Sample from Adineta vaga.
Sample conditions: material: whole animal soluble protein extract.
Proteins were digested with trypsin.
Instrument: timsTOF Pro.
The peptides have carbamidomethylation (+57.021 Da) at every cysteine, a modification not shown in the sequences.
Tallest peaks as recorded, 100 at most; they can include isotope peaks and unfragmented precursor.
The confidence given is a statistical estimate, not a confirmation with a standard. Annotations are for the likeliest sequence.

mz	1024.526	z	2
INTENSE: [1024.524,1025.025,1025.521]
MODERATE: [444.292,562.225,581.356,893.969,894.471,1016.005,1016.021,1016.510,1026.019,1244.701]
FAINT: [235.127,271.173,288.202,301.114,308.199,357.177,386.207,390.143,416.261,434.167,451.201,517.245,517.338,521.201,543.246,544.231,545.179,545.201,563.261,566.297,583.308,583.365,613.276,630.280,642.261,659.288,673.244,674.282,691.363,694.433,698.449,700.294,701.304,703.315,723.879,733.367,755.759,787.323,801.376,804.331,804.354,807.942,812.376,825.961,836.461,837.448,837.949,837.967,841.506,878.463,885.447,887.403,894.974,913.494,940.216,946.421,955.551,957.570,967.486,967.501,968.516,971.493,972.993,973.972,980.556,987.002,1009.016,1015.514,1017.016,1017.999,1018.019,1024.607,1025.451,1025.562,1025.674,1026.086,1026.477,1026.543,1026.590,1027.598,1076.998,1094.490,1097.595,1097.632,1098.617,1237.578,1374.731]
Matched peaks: 288.20 -> y2, 444.29 -> y4, 581.36 -> y5, 694.43 -> y6, 841.51 -> y7, 955.55 -> y8, 1026.59 -> y9, 1097.63 -> y10, 1244.70 -> y11, 804.35 -> b7, 271.17 -> y2-NH3, 545.20 -> b5-H2O, 787.32 -> b7-NH3, 1015.51 -> precursor-H2O^2, 1016.01 -> precursor-NH3^2, 1024.52 -> precursor^2, 301.11 -> DGQ internal, 1016.51 -> precursor-NH3^2 M+1, 1017.02 -> precursor-NH3^2 M+2, 1025.03 -> precursor^2 M+1, 1025.52 -> precursor^2 M+2, 1026.02 -> precursor^2 M+3
Candidate: DFDGQIQFAANFIHGVLR
Reliability: 99%
Modified residues: none | Calculated monoisotopic mass: 2047.0276 Da | Bond coverage: 9 of 17 | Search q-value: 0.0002 | Source protein: Choline/carnitine acyltransferase domain-containing protein (EDS130_LOCUS11981, A0A814CJB3) | Position in protein: 154-171 | Precursor neutral mass: 2047.037 Da